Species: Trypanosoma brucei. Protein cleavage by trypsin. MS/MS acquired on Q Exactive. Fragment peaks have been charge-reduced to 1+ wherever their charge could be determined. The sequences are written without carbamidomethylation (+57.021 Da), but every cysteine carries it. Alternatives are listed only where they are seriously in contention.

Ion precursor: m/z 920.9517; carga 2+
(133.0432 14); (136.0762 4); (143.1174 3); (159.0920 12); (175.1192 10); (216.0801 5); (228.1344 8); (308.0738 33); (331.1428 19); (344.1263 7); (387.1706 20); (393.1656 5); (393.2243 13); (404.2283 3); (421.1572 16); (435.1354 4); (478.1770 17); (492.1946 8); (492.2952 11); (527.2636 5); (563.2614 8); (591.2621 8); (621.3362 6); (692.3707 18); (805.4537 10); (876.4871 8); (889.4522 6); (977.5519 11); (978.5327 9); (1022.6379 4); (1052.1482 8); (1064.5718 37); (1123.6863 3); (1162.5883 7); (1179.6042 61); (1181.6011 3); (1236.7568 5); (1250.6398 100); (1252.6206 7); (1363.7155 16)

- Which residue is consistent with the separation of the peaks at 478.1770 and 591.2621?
  Gap 113.0851: leucine or isoleucine (L/I), residue mass 113.0841.

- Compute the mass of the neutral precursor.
  1839.889 Da, where the mass equals 2 times (m/z − 1.00728).

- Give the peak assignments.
  - y1, 175.12
- y3, 393.22
- y4, 492.30
- y5, 621.34
- y6, 692.37
- y7, 805.45
- y8, 876.49
- y9, 977.55
- y10, 1064.57
- y11, 1179.60
- y12, 1250.64
- y13, 1363.72
- b3, 331.14
- b4, 478.18
- b5, 591.26
- y11-NH3, 1162.59
- b5-CH4SO, 527.26
- a2, 143.12
- int CM[Oxidation], 308.07
- int CM[Oxidation]I, 421.16
- int CM[Oxidation]IA, 492.19
- Imm-C(cam), 133.04

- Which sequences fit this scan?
  AVCM[Oxidation]IAN[Deamidated]STAIAEVFAR, 99%

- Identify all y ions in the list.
  y1, y3, y4, y5, y6, y7, y8, y9, y10, y11, y12 and y13.

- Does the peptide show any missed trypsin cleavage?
  Missed cleavages: none.

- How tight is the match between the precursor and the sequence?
  Since the calculated m/z is 920.9502, the error works out to +1.6 ppm.

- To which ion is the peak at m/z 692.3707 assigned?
  m/z: 692.3707 | Ion: y6 | Description: the last 6 residues (AEVFAR), charge 1+